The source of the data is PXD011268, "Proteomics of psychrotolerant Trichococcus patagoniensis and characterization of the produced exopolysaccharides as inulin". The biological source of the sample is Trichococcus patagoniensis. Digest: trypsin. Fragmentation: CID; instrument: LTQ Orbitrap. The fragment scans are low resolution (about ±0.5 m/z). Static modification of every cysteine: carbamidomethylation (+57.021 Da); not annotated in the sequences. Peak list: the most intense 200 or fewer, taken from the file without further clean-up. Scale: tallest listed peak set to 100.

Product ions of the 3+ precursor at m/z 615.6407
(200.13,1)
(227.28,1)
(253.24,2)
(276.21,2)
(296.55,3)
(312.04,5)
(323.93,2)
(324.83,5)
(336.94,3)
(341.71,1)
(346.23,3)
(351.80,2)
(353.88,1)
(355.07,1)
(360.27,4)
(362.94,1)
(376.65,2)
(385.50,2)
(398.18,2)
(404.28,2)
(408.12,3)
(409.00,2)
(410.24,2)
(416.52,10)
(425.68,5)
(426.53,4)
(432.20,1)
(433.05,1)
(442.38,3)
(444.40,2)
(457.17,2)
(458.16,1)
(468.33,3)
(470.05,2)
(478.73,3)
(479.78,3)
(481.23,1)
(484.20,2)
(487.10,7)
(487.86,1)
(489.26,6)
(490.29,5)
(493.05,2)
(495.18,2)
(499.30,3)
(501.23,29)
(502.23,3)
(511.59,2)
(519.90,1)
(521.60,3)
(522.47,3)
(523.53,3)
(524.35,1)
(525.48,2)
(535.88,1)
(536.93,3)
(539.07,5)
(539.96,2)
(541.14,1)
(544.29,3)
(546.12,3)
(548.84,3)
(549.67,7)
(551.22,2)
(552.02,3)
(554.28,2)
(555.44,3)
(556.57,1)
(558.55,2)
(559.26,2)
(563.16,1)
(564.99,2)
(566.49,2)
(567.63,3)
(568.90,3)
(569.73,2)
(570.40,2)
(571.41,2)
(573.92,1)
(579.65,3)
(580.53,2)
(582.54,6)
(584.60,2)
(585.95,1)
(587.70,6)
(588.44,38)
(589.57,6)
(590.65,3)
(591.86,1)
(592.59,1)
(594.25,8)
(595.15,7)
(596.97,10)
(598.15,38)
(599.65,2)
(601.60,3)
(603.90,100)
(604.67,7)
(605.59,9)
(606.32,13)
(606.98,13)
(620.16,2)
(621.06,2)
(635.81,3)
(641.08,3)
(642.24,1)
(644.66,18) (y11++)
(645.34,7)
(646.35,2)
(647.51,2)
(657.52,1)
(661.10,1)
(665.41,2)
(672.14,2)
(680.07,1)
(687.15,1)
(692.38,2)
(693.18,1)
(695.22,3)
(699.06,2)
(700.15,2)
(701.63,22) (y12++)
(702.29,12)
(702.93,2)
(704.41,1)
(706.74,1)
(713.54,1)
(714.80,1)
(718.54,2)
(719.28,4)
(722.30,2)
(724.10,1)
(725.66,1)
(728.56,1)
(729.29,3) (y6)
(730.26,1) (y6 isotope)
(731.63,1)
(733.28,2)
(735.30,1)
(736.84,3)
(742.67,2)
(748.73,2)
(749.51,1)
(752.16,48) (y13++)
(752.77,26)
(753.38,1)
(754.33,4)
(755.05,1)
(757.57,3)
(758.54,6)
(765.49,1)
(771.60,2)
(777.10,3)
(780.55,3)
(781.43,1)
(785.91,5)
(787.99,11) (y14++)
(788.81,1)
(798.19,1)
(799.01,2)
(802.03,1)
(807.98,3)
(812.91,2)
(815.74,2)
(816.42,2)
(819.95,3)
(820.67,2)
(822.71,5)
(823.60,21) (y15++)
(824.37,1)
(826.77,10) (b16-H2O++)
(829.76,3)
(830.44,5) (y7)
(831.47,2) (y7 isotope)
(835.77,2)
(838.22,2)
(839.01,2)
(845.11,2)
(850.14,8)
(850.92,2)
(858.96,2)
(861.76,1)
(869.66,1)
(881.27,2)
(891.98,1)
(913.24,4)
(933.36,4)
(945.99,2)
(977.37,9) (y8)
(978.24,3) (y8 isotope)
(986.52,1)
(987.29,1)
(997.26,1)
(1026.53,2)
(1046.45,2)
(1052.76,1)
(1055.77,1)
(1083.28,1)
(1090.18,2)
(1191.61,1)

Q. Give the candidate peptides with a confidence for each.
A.
1) QAAATNPTIM[+15.9949]TGFNVHR - very high

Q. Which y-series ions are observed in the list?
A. y6, y7, y8, y11, y12, y13, y14 and y15.

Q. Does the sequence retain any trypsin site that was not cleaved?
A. Missed sites: 0.